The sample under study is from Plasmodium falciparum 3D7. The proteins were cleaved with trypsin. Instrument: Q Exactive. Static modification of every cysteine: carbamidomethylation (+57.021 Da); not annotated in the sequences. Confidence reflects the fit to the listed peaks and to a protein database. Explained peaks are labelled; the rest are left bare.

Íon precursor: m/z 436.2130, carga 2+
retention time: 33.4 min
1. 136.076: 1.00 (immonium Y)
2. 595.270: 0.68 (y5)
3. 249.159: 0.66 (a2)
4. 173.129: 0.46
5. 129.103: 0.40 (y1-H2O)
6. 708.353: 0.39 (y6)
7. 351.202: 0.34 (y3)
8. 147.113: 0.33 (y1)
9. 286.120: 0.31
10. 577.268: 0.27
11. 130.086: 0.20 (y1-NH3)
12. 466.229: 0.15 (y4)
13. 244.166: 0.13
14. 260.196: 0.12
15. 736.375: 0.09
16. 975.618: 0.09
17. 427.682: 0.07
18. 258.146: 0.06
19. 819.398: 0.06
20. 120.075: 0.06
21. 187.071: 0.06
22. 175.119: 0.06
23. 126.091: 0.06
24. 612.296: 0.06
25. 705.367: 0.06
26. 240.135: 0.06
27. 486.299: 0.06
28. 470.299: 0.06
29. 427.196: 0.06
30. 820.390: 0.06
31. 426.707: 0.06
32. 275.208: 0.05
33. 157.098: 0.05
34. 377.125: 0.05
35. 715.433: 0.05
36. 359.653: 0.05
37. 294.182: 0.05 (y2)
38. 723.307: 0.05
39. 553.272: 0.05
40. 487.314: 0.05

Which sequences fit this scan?
YIEN(+0.98)GFK (prob. 99%)

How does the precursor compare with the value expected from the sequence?
The expected m/z is 436.2134, making the error -1.0 ppm.

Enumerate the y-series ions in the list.
y1, y2, y3, y4, y5 and y6.

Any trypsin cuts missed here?
None.